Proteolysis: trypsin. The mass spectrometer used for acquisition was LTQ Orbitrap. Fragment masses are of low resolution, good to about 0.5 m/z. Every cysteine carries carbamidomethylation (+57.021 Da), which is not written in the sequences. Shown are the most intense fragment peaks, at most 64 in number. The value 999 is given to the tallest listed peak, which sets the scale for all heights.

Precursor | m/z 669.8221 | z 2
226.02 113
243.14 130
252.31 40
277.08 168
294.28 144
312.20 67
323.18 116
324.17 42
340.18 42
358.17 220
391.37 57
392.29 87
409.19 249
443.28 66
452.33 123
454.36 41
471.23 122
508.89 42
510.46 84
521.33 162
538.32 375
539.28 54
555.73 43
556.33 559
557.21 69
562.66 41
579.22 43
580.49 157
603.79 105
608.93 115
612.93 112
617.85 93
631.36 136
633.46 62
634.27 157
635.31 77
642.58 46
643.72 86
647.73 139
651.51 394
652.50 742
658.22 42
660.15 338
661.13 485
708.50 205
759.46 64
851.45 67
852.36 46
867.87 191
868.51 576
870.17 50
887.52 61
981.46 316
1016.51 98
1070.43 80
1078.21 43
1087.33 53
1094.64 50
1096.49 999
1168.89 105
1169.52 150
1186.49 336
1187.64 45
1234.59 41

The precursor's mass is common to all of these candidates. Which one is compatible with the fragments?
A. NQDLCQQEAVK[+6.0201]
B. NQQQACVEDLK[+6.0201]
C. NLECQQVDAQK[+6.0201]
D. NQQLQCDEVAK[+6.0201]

Answer: A (NQDLCQQEAVK[+6.0201]).

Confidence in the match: 99%
Assigned peaks:
226.02,b2-NH3
243.14,b2
252.31,y2
323.18,y3
340.18,b3-H2O
358.17,b3
443.28,a4
452.33,y4
454.36,b4-NH3
471.23,b4
580.49,y5
612.93,y10^2+
631.36,b5
661.13,precursor-H2O^2+
708.50,y6
759.46,b6
851.45,y7-NH3
852.36,y7-NH3 isotope
868.51,y7
887.52,b7
981.46,y8
1016.51,b8
1070.43,b9-NH3
1087.33,b9
1096.49,y9
1169.52,b10-NH3
1186.49,b10
1187.64,b10 isotope